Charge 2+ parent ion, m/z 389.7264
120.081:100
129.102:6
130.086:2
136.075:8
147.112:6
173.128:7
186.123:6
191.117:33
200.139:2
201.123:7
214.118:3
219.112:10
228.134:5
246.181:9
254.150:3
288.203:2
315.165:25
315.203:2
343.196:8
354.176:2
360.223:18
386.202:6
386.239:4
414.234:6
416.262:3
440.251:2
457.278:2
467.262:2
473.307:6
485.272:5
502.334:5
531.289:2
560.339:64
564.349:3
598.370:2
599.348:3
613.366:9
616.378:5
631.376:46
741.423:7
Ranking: {"FASINVK": "confident"}
Mass error: -0.3 ppm; Protein: Protein kinase domain-containing protein (SS50377_18364, V6LC62); Residues: 201-207; Neutral mass: 777.438 Da
Annotated peaks:
120.08  imm(F)
129.10  y1-H2O
130.09  y1-NH3
147.11  y1
173.13  internal-SI-CO
186.12  internal-NV-CO
191.12  a2
200.14  internal-IN-CO
201.12  internal-SI
214.12  internal-NV
219.11  b2
228.13  internal-IN
246.18  y2
315.17  internal-SIN
343.20  y3-NH3
360.22  y3
386.20  internal-ASIN
414.23  internal-SINV
473.31  y4
560.34  y5
613.37  y6-H2O
631.38  y6

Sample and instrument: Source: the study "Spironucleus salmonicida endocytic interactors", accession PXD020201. The sample originates from Spironucleus salmonicida. Sample details: extract: native anti-HA co-immunoprecipitation eluate. Digestion: trypsin. Mass spectrometer used: Orbitrap Fusion Lumos.